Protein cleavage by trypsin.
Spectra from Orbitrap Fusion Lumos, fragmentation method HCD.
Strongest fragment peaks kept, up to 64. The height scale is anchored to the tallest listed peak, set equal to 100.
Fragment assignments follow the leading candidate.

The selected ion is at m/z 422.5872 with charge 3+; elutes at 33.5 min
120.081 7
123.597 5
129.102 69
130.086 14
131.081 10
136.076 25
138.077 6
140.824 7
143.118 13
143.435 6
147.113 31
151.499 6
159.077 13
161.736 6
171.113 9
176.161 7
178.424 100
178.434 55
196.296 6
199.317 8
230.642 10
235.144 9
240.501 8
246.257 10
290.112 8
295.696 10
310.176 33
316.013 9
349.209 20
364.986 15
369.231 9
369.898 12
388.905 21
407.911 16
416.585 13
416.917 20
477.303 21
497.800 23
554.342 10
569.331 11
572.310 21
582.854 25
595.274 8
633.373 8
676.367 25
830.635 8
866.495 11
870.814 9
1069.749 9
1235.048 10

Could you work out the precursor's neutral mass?
With 1.00728 as the proton mass, (m/z − 1.00728) × 3 = 1264.740 Da.

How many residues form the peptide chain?
Number of residues: 11.

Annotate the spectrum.
ion	m/z
y1 +K	147.113
y3 +TT	349.209
y4 +K	477.303
y5^2+ +L	295.696
y6^2+ +F	369.231
y7 +E	866.495
y8^2+ +K	497.800
y9^2+ +L	554.342
y9^3+	369.898
y10^2+ +G	582.854
y10^3+	388.905
b2 +TG	159.077
b6	676.367
y1-H2O	129.102
y1-NH3	130.086
y4-NH3^2+	230.642
a2	131.081
precursor-H2O^3+	416.585
precursor^2+	633.373
imm(F)	120.081
precursor-H2O^3+ isotope	416.917

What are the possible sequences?
TGLKEFLKTTK
Estimated confidence: confident, 99%